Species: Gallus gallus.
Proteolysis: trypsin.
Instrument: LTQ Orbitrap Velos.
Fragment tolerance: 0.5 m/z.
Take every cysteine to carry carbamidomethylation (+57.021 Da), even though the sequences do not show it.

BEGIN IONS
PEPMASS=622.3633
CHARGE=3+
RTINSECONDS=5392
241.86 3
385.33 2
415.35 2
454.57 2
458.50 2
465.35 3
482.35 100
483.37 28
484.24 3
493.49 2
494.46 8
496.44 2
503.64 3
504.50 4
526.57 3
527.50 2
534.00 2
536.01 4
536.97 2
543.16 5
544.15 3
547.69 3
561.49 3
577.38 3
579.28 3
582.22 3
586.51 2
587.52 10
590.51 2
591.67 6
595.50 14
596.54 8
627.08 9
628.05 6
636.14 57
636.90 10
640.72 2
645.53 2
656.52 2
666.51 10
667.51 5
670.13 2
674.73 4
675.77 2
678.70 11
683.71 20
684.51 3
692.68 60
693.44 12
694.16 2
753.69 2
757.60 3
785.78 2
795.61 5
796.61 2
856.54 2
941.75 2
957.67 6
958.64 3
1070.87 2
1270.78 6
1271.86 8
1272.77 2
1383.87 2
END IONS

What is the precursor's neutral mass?
First m/z − 1.00728, then × 3: 1864.068 Da.

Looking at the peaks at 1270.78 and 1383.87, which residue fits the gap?
They sit 113.09 apart, and that matches leucine or isoleucine (L/I) (residue mass 113.08).

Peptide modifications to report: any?
Modifications to report: none.

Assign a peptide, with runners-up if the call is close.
{"ADLDKLTSILEAIPPIR": 0.99}

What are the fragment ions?
241.86 (y4 2+); 385.33 (y3); 465.35 (y4-NH3); 482.35 (y4); 483.37 (y4 iso1); 536.01 (b10 2+); 577.38 (y5-H2O); 595.50 (y5); 627.08 (b12-H2O 2+); 636.14 (b12 2+); 666.51 (y6); 667.51 (y6 iso1); 683.71 (b13-H2O 2+); 692.68 (b13 2+); 757.60 (b7); 795.61 (y7); 796.61 (y7 iso1); 957.67 (b9); 958.64 (b9 iso1); 1270.78 (b12); 1383.87 (b13)

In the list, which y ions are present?
y3, y4, y5, y6 and y7.

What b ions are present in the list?
b7, b9, b10, b12 and b13.